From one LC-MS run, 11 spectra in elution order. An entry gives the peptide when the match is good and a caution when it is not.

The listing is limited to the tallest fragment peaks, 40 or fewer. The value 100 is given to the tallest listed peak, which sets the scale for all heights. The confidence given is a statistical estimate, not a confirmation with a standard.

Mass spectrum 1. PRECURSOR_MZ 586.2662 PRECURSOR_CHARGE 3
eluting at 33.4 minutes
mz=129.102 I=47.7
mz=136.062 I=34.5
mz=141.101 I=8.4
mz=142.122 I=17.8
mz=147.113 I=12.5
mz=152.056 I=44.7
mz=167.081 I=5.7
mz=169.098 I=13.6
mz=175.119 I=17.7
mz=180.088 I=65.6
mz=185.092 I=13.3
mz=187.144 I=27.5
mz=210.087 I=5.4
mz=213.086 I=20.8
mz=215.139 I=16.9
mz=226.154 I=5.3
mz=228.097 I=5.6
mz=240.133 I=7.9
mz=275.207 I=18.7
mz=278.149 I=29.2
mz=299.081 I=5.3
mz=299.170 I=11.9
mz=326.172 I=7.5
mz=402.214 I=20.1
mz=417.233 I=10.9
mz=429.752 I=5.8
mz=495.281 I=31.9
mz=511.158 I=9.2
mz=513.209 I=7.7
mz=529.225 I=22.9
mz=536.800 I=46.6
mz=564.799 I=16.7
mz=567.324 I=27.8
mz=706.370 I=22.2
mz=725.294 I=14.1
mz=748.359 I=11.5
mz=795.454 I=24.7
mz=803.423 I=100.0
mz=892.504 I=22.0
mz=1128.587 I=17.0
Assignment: LTS(+79.97)SC(+57.02)PDLPSQTDKK, 55%; or LTSS(+79.97)C(+57.02)PDLPSQTDKK, 35%
Peak labels for the first candidate: 803.423 -> y7; 129.102 -> y1-H2O; 187.144 -> a2; 529.225 -> PSQTD internal; 706.370 -> y6; 402.214 -> y7(2+); 275.207 -> y2; 1128.587 -> y10; 215.139 -> b2; 564.799 -> y10(2+); 147.113 -> y1; 326.172 -> PDL internal

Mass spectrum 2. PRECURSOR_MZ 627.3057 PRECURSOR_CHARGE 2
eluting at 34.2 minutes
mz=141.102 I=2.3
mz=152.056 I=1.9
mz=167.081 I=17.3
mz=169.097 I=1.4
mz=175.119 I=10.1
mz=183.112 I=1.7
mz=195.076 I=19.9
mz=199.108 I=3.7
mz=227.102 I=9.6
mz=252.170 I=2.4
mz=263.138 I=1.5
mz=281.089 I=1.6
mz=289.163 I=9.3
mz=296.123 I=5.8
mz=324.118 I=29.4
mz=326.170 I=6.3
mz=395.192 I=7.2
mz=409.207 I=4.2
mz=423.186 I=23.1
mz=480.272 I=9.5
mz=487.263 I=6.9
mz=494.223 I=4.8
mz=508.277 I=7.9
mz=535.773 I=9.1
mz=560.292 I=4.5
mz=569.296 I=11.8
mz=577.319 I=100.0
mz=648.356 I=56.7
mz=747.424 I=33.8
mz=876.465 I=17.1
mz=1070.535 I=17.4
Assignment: LS(+79.97)PEVAPPAHR, 99%
Peak labels: 577.319 -> y5; 648.356 -> y6; 747.424 -> y7; 876.465 -> y8; 175.119 -> y1; 227.102 -> PE internal; 289.163 -> y5(2+); 508.277 -> b5-H3PO4; 487.263 -> y9(2+); 326.170 -> PEV internal; 560.292 -> y5-NH3; 409.207 -> b4-H3PO4; 199.108 -> PE-CO internal; 141.102 -> AP-CO internal; 183.112 -> b2-H3PO4; 281.089 -> b2; 169.097 -> AP internal

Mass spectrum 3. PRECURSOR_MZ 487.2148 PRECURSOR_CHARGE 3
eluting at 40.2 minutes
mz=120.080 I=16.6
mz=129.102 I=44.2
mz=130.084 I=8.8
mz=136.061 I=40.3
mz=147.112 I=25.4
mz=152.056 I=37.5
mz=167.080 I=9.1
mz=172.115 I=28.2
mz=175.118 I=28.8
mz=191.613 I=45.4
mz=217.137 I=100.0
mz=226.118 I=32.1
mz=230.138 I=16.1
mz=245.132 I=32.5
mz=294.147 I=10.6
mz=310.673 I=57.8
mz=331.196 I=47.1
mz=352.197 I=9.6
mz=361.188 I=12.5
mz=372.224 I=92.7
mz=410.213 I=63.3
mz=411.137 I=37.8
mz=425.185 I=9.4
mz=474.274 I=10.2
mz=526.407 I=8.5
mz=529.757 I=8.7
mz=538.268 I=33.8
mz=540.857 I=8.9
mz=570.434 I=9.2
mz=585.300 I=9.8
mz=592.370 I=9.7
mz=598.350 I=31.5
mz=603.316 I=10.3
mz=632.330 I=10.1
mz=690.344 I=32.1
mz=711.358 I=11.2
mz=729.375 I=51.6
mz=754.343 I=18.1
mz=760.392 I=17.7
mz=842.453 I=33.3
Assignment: SRS(+79.97)PPTSELMM(+15.99)K, 70%; or S(+79.97)RSPPTSELMM(+15.99)K, 25%
Peak labels for the first candidate: 410.213 -> b4-H3PO4; 129.102 -> y1-H2O; 411.137 -> b3; 538.268 -> y4; 690.344 -> y6-CH4SO; 147.112 -> y1; 754.343 -> y6; 361.188 -> y3-CH4SO; 294.147 -> y2; 603.316 -> y5-CH4SO; 474.274 -> y4-CH4SO; 425.185 -> y3; 130.084 -> y1-NH3

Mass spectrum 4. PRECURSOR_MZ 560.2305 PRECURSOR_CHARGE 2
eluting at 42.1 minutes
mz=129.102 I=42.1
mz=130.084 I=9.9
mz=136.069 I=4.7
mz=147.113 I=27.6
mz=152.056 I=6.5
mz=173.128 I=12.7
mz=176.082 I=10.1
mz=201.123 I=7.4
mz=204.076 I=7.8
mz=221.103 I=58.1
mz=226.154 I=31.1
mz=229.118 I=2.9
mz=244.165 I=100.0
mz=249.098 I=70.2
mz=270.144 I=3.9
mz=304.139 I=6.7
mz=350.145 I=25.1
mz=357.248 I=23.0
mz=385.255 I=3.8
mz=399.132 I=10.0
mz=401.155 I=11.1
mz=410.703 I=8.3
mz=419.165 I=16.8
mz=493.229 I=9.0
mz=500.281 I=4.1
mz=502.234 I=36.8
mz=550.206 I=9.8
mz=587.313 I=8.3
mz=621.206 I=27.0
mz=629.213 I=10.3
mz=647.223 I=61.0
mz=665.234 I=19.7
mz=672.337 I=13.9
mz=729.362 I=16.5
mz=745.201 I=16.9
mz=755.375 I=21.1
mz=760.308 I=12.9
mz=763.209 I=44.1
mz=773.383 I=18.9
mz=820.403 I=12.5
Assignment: (-17.03)-QHTS(+79.97)MDLPK, 99%
Peak labels: 244.165 -> y2; 249.098 -> b2; 221.103 -> a2; 763.209 -> b6; 129.102 -> y1-H2O; 226.154 -> y2-H2O; 147.113 -> y1; 350.145 -> b3; 357.248 -> y3; 665.234 -> b6-H3PO4; 773.383 -> y7-H3PO4; 745.201 -> b6-H2O; 419.165 -> b4-H3PO4; 672.337 -> y6-H3PO4; 130.084 -> y1-NH3; 550.206 -> b5-H3PO4; 201.123 -> DL-CO internal; 229.118 -> DL internal

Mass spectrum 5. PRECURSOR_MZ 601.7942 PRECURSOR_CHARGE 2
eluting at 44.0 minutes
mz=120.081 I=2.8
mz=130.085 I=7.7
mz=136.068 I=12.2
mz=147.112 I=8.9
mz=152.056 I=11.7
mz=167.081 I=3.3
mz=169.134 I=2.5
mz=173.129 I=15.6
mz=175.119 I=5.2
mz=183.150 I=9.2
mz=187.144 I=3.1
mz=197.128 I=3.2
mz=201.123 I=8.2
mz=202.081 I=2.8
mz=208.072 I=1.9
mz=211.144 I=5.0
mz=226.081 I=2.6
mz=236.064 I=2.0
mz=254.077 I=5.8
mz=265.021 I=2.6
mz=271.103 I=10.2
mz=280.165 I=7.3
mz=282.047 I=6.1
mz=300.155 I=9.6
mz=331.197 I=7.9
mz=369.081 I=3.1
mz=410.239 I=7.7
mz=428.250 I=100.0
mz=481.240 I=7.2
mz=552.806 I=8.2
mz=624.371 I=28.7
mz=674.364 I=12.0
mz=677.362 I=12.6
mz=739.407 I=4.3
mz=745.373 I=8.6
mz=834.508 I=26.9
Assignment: SNS(+79.97)PLPVPPSK, 50%; or S(+79.97)NSPLPVPPSK, 45%
Peak labels for the first candidate: 428.250 -> y4; 624.371 -> y6; 834.508 -> y8; 677.362 -> b7-H3PO4; 271.103 -> b3-H3PO4; 183.150 -> PL-CO internal; 147.112 -> y1; 552.806 -> precursor-H3PO4(2+); 331.197 -> y3; 410.239 -> y4-H2O; 130.085 -> y1-NH3; 481.240 -> b5-H3PO4; 282.047 -> NS(+79.97) internal; 211.144 -> PL internal; 197.128 -> PV internal; 369.081 -> b3; 202.081 -> b2; 169.134 -> PV-CO internal

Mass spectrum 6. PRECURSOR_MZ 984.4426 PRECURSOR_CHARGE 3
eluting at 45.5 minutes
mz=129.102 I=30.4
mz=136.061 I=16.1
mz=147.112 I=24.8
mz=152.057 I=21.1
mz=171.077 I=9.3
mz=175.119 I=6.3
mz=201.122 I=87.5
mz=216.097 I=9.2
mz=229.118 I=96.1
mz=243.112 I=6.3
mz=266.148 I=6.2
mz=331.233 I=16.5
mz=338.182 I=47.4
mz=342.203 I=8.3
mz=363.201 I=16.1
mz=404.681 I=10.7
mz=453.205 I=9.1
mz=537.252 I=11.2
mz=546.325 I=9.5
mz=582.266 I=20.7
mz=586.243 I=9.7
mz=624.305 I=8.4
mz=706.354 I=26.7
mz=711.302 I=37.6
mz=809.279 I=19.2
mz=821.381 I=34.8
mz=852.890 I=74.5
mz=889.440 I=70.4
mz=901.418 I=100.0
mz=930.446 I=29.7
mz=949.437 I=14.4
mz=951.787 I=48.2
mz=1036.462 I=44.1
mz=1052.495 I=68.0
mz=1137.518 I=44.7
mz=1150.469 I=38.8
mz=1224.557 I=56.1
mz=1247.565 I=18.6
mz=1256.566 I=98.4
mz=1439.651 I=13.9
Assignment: DLLPS(+79.97)GSRDEPPPASQSTSQDC(+57.02)SQALK, 60%; or DLLPSGS(+79.97)RDEPPPASQSTSQDC(+57.02)SQALK, 40%
Peak labels for the first candidate: 901.418 -> y17(2+); 1256.566 -> y24-H3PO4(2+); 229.118 -> b2; 201.122 -> a2; 852.890 -> y16(2+); 1052.495 -> b10-H3PO4; 1224.557 -> y11; 951.787 -> precursor-H3PO4(3+); 1137.518 -> y10; 1036.462 -> y9; 1150.469 -> b10; 821.381 -> y7; 129.102 -> y1-H2O; 706.354 -> y6; 147.112 -> y1; 331.233 -> y3; 363.201 -> PPPA internal; 949.437 -> y8; 1439.651 -> y13; 546.325 -> y5; 216.097 -> SQ internal; 342.203 -> b3; 266.148 -> PPA internal

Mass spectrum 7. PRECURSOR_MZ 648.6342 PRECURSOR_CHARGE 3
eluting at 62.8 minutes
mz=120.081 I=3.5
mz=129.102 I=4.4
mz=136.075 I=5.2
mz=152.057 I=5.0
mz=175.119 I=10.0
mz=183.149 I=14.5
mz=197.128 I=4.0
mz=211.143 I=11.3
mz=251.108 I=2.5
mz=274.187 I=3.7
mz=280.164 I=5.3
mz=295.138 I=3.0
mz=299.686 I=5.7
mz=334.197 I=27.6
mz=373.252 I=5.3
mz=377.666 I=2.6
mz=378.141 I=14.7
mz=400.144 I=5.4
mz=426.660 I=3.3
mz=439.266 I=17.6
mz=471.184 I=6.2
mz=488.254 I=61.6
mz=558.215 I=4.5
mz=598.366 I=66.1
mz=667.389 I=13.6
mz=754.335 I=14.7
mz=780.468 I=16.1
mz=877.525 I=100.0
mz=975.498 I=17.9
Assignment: S(+79.97)DSQASLTVPLS(+79.97)PQVVR, 55%; or SDS(+79.97)QASLTVPLS(+79.97)PQVVR, 35%; or SDSQAS(+79.97)LTVPLS(+79.97)PQVVR, 10%
Peak labels for the first candidate: 877.525 -> y8-H3PO4; 598.366 -> y5; 488.254 -> y8(2+); 334.197 -> y6-H3PO4(2+); 975.498 -> y8; 439.266 -> y8-H3PO4(2+); 780.468 -> y7-H3PO4; 378.141 -> PLS(+79.97) internal; 183.149 -> PL-CO internal; 667.389 -> y6-H3PO4; 211.143 -> PL internal; 175.119 -> y1; 471.184 -> b5-H3PO4; 299.686 -> y5(2+); 400.144 -> b4-H3PO4; 373.252 -> y3; 558.215 -> b6-H3PO4; 197.128 -> VP internal; 274.187 -> y2

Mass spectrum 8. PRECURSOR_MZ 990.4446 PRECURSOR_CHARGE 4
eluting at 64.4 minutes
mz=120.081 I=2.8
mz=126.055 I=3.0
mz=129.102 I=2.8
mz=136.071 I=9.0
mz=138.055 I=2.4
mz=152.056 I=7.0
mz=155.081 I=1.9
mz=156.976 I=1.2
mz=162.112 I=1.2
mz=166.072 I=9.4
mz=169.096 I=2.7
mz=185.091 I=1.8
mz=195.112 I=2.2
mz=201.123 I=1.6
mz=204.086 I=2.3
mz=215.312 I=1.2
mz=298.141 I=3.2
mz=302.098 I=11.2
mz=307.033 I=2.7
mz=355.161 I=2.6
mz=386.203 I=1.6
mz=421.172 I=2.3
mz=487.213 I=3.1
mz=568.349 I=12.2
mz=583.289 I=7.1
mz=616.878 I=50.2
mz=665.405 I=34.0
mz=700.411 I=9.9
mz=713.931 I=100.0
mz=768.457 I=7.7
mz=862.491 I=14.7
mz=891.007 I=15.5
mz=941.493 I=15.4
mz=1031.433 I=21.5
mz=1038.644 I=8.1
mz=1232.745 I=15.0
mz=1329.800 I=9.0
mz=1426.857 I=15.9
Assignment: ADDFPVRDDPS(+79.97)DVT(+79.97)DEDEGPAEPPPPPKLPLPAFR, 90%
Peak labels: 713.931 -> y13(2+); 616.878 -> y11(2+); 665.405 -> y12(2+); 1031.433 -> b9; 1426.857 -> y13; 891.007 -> y17(2+); 1232.745 -> y11; 862.491 -> y16(2+); 568.349 -> y10(2+); 302.098 -> b3; 700.411 -> y6; 1329.800 -> y12; 1038.644 -> y9; 298.141 -> PAE internal; 120.081 -> imm F; 169.096 -> PA internal; 355.161 -> EGPA internal; 195.112 -> PP internal; 155.081 -> GP internal

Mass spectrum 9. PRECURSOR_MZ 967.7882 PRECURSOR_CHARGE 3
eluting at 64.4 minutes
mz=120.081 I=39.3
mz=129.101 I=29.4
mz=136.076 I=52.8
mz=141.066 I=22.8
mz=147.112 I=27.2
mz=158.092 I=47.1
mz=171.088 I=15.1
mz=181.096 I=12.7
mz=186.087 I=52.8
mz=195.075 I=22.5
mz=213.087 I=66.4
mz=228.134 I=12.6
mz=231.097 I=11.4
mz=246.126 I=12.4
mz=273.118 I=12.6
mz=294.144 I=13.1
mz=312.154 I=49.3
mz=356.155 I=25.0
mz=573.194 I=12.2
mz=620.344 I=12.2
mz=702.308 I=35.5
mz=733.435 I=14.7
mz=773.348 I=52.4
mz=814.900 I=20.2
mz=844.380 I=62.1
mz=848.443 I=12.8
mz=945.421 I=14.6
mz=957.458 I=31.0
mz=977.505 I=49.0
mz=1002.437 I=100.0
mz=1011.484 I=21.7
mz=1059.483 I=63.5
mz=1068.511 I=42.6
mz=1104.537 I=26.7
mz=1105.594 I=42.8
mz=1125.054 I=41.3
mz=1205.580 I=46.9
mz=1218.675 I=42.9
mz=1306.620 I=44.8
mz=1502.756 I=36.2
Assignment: NASTSTSVINVTGS(+79.97)PVTTFLAASTHDDK, 85%
Peak labels: 844.380 -> y8; 186.087 -> b2; 773.348 -> y7; 158.092 -> a2; 1205.580 -> y11; 1306.620 -> y12; 1068.511 -> y20-H2O(2+); 120.081 -> imm F; 1502.756 -> y14; 702.308 -> y6; 957.458 -> y9; 129.101 -> y1-H2O; 147.112 -> y1; 1104.537 -> y10; 356.155 -> b4-H2O; 814.900 -> y16-H3PO4(2+); 273.118 -> b3; 228.134 -> IN internal

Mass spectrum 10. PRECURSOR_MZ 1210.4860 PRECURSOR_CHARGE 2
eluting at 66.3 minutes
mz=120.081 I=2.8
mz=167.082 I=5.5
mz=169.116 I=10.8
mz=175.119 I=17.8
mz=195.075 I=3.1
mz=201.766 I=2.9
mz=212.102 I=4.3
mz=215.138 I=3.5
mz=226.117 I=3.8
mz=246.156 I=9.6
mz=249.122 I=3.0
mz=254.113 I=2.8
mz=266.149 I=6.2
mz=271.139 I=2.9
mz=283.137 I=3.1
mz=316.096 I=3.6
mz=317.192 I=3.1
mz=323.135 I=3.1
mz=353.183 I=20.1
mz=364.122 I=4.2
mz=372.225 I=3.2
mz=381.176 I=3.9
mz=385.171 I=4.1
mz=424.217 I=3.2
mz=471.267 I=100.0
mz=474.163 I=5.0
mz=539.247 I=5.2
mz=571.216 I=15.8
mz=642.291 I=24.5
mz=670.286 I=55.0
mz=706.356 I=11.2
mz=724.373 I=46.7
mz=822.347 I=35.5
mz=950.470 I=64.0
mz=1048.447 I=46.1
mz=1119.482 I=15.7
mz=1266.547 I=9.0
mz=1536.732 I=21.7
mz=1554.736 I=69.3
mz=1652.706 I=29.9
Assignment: SAMDS(+79.97)PVPASMFAPEPSS(+79.97)PGAAR, 60%; or S(+79.97)AMDSPVPASMFAPEPSS(+79.97)PGAAR, 30%; or SAMDS(+79.97)PVPASMFAPEPS(+79.97)SPGAAR, 5%
Peak labels for the first candidate: 471.267 -> y5; 1554.736 -> y16-H3PO4; 950.470 -> y10-H3PO4; 670.286 -> b7-H3PO4; 724.373 -> y8-H3PO4; 1048.447 -> y10; 822.347 -> y8; 1652.706 -> y16; 175.119 -> y1; 571.216 -> b6-H3PO4; 1119.482 -> y11; 246.156 -> y2; 1266.547 -> y12; 474.163 -> b5-H3PO4; 226.117 -> PGA internal; 317.192 -> y3; 120.081 -> imm F

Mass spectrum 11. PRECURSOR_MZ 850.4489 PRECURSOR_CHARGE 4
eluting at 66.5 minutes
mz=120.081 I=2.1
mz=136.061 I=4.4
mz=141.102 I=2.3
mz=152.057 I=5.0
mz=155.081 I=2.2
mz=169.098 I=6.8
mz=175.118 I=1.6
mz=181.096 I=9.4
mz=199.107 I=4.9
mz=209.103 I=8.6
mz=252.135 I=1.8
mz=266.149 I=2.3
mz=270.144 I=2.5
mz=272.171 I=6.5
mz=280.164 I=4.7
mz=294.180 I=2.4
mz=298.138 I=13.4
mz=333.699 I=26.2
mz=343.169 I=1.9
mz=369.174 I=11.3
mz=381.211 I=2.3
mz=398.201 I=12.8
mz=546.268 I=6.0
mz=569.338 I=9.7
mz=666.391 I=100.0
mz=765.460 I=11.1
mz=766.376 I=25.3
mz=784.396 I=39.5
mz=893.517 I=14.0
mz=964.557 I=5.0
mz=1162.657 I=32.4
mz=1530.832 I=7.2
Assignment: HAPTYTIPLS(+79.97)PVLSPTLPAEAPTAQVPPSLPR, 60%; or HAPTYTIPLSPVLS(+79.97)PTLPAEAPTAQVPPSLPR, 25%
Peak labels for the first candidate: 666.391 -> y6; 784.396 -> b7; 1162.657 -> y11; 333.699 -> y6(2+); 893.517 -> y8; 298.138 -> PAE internal; 398.201 -> PTAQ internal; 369.174 -> PAEA internal; 765.460 -> y7; 569.338 -> y5; 181.096 -> PT-H2O internal; 209.103 -> b2; 1530.832 -> y15; 169.098 -> AP internal; 272.171 -> y2; 964.557 -> y9; 199.107 -> PT internal; 270.144 -> APT internal; 294.180 -> VPP internal; 381.211 -> VPPS internal; 141.102 -> AP-CO internal; 252.135 -> APT-H2O internal; 175.118 -> y1

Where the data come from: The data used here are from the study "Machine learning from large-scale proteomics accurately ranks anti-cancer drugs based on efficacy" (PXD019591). In terms of species, the sample is from Homo sapiens. Sample details: material: cancer cell line. Enzyme: trypsin. The instrument was Q Exactive Plus.